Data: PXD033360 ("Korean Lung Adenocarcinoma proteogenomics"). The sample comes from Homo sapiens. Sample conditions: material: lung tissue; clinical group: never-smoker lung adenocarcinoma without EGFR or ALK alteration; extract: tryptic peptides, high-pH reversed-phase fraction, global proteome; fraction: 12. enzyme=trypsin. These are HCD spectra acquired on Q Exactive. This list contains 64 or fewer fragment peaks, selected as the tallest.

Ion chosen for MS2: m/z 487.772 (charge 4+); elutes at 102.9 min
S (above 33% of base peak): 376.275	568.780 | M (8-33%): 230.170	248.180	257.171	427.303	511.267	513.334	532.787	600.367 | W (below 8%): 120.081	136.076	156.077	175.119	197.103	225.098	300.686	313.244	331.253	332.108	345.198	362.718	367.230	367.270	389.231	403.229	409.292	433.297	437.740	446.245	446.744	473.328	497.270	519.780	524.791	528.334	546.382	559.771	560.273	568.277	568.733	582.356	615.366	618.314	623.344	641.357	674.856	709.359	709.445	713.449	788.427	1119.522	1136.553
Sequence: [TMT6plex]-RQGSFSEDVISHK[TMT6plex]
Conf.: 0.99
Molecular formula: C79[13C]8H140N22[15N]2O26
Theoretical neutral mass: 1947.0580 Da
Matched intensity: 72%
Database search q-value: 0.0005
Protein match: Microtubule-actin cross-linking factor 1, isoforms 1/2/3/4/5 (MACF1, Q9UPN3)
Residues: 3924-3936
Annotated peaks:
- 120.081: immonium F
- 197.103: internal-SH-CO
- 225.098: internal-SH
- 230.170: whole tag
- 257.171: y2 2+
- 300.686: y3 2+
- 332.108: internal-SED
- 376.275: y1
- 403.229: b5 2+
- 437.740: b6-H2O 2+
- 446.744: b6 2+
- 511.267: b7 2+
- 513.334: y2
- 559.771: b8-H2O 2+
- 568.780: b8 2+
- 582.356: y3-H2O
- 600.367: y3
- 618.314: b9 2+
- 641.357: b4-NH3
- 674.856: b10 2+
- 713.449: y4
- 788.427: b5-NH3
- 1119.522: b8-NH3
- 1136.553: b8